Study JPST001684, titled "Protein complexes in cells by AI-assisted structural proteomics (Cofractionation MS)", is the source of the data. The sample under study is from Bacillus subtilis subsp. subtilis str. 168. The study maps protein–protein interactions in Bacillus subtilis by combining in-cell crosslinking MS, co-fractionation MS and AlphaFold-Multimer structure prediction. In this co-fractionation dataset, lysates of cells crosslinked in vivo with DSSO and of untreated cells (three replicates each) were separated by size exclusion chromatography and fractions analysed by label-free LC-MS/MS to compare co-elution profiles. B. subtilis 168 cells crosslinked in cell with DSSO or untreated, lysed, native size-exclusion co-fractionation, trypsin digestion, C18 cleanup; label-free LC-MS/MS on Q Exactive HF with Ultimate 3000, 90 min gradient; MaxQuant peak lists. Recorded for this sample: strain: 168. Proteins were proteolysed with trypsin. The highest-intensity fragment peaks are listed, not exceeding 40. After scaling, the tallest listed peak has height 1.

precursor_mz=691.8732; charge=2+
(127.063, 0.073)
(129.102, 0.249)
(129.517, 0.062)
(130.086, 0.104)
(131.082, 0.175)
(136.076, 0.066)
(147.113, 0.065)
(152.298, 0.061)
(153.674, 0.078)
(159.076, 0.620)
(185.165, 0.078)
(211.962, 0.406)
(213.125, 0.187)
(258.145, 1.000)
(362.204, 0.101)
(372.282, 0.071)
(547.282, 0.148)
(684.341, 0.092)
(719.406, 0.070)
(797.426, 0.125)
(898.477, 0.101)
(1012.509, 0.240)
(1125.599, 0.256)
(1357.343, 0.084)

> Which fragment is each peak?
y1 (147.113); y3 (362.204); y5 (547.282); y6 (684.341); y7 (797.426); y8 (898.477); y9 (1012.509); y10 (1125.599); b2 (159.076); b3 (258.145); y1-H2O (129.102); y1-NH3 (130.086); a2 (131.082)

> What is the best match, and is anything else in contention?
SAVINTLHNASQK (99%)

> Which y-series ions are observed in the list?
y1, y3, y5, y6, y7, y8, y9 and y10.